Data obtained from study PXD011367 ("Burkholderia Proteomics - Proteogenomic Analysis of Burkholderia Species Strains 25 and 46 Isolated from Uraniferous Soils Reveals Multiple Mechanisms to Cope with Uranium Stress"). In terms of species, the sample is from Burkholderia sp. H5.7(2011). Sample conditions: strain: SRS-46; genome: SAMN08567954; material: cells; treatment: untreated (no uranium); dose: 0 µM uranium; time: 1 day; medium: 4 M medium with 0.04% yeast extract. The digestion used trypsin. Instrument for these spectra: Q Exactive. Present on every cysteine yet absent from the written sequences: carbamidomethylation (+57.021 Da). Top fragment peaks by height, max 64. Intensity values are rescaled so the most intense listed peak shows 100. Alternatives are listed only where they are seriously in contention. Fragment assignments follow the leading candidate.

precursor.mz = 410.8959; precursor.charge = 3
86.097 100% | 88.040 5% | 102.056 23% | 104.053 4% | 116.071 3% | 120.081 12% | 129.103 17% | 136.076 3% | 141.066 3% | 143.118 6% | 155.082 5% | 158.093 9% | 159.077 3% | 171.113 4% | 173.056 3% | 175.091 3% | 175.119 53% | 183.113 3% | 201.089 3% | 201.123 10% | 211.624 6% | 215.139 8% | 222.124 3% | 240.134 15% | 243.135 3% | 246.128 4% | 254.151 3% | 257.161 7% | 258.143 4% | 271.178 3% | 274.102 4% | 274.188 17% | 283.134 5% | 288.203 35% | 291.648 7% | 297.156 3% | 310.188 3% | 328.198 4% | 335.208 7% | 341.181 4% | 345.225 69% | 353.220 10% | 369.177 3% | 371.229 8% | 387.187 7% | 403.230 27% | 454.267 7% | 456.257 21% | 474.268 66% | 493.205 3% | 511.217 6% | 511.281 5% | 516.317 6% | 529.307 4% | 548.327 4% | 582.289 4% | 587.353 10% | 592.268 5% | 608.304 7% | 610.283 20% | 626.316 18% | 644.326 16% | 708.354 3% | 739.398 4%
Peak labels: 86.097 -> imm(L/I) | 88.040 -> imm(D) | 102.056 -> a(1) | 141.066 -> int(TG-18) | 143.118 -> int(AV-28) | 158.093 -> y(1)-17 | 159.077 -> int(TG) | 171.113 -> int(AV) | 173.056 -> int(GD) | 175.119 -> y(1) | 201.089 -> int(EA) | 215.139 -> int(LT) | 240.134 -> b(2)-18 | 243.135 -> int(LE) | 257.161 -> y(2)-17 | 258.143 -> b(2) | 274.102 -> int(TGD) | 274.188 -> y(2) | 328.198 -> y(3)-17 | 345.225 -> y(3) | 353.220 -> b(3)-18 | 371.229 -> b(3) | 387.187 -> int(LTGD) | 454.267 -> b(4)-18 | 456.257 -> y(4)-18 | 474.268 -> y(4) | 587.353 -> y(5) | 626.316 -> b(6)-18 | 644.326 -> b(6) | 739.398 -> b(7)-18
Interpretation: EKLTGDLEAVR
Assignment confidence: very strong, 99%
Close rivals: nothing close
Chemical formula: C52H91N15O19
Share of listed intensity explained: 68%
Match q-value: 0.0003
Order taken from the database: E1-K2, T4-D6